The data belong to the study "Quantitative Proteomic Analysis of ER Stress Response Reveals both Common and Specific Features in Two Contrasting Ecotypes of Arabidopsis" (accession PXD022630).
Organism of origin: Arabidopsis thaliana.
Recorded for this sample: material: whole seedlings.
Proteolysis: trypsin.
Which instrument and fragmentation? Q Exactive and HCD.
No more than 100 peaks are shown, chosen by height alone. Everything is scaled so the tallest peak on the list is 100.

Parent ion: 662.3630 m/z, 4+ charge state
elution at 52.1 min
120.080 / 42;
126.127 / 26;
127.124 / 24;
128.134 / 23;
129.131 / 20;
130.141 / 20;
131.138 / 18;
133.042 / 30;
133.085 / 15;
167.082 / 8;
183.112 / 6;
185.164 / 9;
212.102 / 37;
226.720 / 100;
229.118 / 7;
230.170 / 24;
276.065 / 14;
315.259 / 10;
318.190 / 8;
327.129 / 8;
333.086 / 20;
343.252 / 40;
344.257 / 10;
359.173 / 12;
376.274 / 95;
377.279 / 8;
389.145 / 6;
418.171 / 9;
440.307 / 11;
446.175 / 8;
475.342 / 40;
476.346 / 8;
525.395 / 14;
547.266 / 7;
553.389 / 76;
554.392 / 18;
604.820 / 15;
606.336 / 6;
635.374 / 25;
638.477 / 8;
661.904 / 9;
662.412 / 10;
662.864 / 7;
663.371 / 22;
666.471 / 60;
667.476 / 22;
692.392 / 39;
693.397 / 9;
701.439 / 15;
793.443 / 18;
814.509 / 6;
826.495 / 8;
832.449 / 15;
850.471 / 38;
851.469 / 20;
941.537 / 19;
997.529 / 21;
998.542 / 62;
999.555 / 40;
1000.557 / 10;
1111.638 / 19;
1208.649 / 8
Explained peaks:
mz,ion
376.274,y1 +K(tmt)
475.342,y2 +V
635.374,y3 +C(cam)
318.190,y3++
692.392,y4 +G
793.443,y5 +T
850.471,y6 +G
997.529,y7 +F
604.820,y9++ +PN
343.252,b1 +(tmt)-L
440.307,b2 +P
553.389,b3 +I
666.471,b4 +I
826.495,b5 +C(cam)
941.537,b6 +D
998.542,b7 +G
1111.638,b8 +I
832.449,y6-H2O
315.259,a1
525.395,a3
638.477,a4
212.102,PN internal
276.065,C(cam)D internal
327.129,DPN internal
333.086,C(cam)DG internal
359.173,PNF internal
389.145,IC(cam)D internal
418.171,TGC(cam)V internal
446.175,IC(cam)DG internal
120.080,imm F
133.042,imm C(cam)
230.170,whole tag
126.127,reporter ion
127.124,reporter ion
128.134,reporter ion
129.131,reporter ion
130.141,reporter ion
131.138,reporter ion
344.257,b1 M+1
377.279,y1 M+1
476.346,y2 M+1
554.392,b3 M+1
667.476,b4 M+1
693.397,y4 M+1
851.469,y6 M+1
999.555,b7 M+1
1000.557,b7 M+2
Putative peptide: (tmt)-LPIIC(cam)DGILVDPNFGTGC(cam)VK(tmt) (confident)
Modifications: a TMT 6/10/11-plex tag on the N-terminus, carbamidomethylation on C5, carbamidomethylation on C18 and a TMT 6/10/11-plex tag on K20
Cleavages seen: 16 of 19
Order not shown by the fragments: L9-D11, P12-N13